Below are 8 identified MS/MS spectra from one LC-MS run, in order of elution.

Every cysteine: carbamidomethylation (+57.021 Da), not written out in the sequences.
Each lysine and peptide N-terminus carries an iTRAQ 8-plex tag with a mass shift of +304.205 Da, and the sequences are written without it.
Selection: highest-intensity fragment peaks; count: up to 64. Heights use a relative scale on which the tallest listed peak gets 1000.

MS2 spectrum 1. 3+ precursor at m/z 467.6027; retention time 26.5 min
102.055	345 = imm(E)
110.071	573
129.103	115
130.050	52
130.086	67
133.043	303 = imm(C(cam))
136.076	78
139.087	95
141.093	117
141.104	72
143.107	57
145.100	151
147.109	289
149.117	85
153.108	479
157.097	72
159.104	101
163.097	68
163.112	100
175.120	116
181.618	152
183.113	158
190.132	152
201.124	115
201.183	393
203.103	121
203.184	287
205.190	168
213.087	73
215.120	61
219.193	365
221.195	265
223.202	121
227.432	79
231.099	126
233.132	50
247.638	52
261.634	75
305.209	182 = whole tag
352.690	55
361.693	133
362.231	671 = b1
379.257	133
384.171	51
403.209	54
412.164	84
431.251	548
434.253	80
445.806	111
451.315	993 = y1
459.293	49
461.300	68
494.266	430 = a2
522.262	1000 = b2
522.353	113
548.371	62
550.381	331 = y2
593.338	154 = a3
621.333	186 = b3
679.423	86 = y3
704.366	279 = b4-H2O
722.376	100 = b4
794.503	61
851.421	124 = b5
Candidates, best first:
- GCVTEVK	firm
Modified residues: only the fixed ones | Calculated monoisotopic mass: 1399.7955 Da | Cleavages seen: 6 of 6 | Observed mass: 1399.786 Da

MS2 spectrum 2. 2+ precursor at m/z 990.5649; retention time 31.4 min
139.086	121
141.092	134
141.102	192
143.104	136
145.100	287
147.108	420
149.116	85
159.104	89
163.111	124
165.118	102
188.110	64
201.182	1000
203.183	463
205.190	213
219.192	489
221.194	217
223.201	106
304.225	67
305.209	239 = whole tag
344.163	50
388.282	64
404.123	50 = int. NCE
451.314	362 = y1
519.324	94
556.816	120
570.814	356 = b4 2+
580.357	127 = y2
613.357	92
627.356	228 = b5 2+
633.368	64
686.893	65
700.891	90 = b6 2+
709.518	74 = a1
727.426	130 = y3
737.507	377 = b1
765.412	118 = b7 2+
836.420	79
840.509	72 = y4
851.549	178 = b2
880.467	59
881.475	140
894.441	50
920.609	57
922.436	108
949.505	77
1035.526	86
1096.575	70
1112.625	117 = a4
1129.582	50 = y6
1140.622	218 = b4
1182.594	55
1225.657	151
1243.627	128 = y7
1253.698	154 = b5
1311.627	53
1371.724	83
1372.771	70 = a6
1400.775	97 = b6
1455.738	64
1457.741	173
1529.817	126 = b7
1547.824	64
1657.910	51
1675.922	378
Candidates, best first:
- KNCELFEK	firm
Modified residues: only the fixed ones | Calculated monoisotopic mass: 1979.1278 Da | Cleavages seen: 6 of 7 | Observed mass: 1979.115 Da

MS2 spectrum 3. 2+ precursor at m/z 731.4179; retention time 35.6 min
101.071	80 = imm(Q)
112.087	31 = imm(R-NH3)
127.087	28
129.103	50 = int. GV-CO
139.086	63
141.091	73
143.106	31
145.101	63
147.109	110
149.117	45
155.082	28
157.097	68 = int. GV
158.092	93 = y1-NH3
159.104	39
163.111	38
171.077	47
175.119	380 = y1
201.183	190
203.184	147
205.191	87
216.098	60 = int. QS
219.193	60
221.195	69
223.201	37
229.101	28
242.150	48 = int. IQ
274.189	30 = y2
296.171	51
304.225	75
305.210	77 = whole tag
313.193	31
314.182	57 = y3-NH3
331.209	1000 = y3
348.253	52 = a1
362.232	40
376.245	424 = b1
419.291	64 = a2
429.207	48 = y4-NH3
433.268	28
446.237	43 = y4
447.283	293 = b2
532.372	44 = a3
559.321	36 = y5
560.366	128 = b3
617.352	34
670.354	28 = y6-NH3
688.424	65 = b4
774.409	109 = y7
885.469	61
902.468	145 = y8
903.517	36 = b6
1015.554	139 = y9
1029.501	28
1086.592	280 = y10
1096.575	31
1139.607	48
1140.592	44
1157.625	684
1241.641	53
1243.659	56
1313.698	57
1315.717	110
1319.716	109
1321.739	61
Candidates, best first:
- AAIQSQLDGVR	firm
Modified residues: only the fixed ones | Calculated monoisotopic mass: 1460.8254 Da | Cleavages seen: 9 of 10 | Observed mass: 1460.821 Da

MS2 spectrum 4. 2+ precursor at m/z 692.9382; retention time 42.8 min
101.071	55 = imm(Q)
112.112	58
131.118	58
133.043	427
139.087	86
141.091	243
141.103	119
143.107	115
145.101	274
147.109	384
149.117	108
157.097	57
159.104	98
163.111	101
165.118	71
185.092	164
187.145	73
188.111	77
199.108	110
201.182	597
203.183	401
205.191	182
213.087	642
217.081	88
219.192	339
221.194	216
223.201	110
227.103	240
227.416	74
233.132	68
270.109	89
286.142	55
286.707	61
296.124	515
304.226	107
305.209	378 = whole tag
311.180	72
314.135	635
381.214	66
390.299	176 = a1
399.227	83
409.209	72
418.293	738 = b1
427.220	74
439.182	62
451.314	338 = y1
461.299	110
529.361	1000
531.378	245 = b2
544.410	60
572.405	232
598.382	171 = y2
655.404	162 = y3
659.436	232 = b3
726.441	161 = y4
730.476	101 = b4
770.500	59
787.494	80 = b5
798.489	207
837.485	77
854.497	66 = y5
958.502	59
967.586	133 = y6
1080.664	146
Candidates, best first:
- ILQAGFK	firm
Modified residues: only the fixed ones | Calculated monoisotopic mass: 1383.8699 Da | Cleavages seen: 6 of 6 | Observed mass: 1383.862 Da

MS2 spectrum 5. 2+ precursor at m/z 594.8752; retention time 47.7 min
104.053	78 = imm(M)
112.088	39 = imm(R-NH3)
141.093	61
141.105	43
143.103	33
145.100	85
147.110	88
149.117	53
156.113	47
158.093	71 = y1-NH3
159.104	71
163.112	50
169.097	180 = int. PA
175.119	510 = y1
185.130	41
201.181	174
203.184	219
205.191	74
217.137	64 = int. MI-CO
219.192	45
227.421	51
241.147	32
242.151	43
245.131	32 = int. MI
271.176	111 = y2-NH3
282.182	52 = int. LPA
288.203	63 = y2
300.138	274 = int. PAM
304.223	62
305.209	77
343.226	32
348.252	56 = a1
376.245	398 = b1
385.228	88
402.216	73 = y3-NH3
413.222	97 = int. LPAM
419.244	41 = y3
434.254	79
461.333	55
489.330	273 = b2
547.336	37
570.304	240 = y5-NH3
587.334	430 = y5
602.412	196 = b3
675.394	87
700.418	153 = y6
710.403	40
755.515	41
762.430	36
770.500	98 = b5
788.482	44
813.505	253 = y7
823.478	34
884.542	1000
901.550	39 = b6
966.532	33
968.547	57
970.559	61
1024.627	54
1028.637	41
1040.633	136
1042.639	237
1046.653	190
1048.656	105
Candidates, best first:
- ALLPAMIR	firm
Modified residues: only the fixed ones | Calculated monoisotopic mass: 1187.7367 Da | Cleavages seen: 6 of 7 | Protein match: Dehydrogenase/reductase SDR family member 7B (DHRS7B, A0A8C2P928) | Observed mass: 1187.736 Da

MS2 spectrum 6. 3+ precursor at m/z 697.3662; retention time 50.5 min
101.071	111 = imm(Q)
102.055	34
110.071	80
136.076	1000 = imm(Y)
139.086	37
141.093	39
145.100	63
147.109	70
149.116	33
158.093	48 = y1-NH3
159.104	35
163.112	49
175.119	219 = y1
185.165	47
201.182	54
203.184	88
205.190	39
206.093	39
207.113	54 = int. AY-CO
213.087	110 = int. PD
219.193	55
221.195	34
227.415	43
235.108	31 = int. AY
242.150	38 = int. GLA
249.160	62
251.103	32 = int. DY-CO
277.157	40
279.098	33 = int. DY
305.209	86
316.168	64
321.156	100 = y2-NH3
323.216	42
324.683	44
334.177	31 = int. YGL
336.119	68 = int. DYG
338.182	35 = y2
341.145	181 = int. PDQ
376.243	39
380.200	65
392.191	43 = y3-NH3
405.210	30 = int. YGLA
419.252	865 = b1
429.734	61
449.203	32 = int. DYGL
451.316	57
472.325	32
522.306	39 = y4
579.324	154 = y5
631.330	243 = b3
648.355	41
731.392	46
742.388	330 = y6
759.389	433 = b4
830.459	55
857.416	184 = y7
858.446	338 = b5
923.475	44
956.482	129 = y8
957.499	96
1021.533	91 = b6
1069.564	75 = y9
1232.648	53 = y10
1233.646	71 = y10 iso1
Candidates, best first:
- NPDQVYLVDYGLAYR	firm
Modified residues: only the fixed ones | Calculated monoisotopic mass: 2089.0787 Da | Cleavages seen: 12 of 14 | Observed mass: 2089.077 Da

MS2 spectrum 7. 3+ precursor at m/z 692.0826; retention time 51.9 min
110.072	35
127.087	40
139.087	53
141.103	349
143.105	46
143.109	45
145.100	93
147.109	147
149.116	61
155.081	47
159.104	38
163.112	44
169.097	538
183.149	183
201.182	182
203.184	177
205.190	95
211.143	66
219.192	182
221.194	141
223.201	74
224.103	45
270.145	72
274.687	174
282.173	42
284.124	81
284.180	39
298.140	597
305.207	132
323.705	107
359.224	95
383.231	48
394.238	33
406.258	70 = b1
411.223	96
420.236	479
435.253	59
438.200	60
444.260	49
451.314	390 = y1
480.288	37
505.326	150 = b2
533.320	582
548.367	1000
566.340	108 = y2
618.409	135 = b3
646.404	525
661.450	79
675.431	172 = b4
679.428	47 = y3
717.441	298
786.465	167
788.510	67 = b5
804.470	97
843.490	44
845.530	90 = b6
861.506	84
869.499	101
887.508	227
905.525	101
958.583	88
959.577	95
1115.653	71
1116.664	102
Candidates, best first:
- TVLGIGPGPADLIDK	good
Modified residues: only the fixed ones | Calculated monoisotopic mass: 2073.2295 Da | Cleavages seen: 9 of 14 | Protein match: Peptidyl-tRNA hydrolase 2, mitochondrial (PTRH2, A0A452E2A9) | Observed mass: 2073.226 Da
Apparently also in the isolation window: DLLASTPLPAELPK (3+, m/z 691.75): b2 533.320, y2 548.367, b3 646.404, y3 661.450, b4 717.441, b5 804.470, b6 905.525, y6 958.583, b8 1115.653

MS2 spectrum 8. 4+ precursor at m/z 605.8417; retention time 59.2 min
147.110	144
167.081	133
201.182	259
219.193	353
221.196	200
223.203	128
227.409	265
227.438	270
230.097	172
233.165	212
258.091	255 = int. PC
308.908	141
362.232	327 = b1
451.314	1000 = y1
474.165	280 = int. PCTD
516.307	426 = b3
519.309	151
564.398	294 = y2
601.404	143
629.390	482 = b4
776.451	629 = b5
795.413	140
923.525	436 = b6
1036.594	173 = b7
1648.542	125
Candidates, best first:
- GPGLFFILPCTDSFIK	firm
Modified residues: only the fixed ones | Calculated monoisotopic mass: 2419.3435 Da | Cleavages seen: 8 of 15 | Observed mass: 2419.338 Da

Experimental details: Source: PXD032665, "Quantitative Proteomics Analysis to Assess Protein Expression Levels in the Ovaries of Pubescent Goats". Source organism: Capra hircus. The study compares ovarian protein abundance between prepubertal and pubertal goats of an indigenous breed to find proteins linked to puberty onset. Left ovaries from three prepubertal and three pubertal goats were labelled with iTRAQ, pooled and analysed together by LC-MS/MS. Recorded for this sample: strain: Anhui white goat; material: ovary; itraq mix: prepubertal and pubertal ovaries. The proteins were cleaved with trypsin. The mass spectrometer was Q Exactive HF.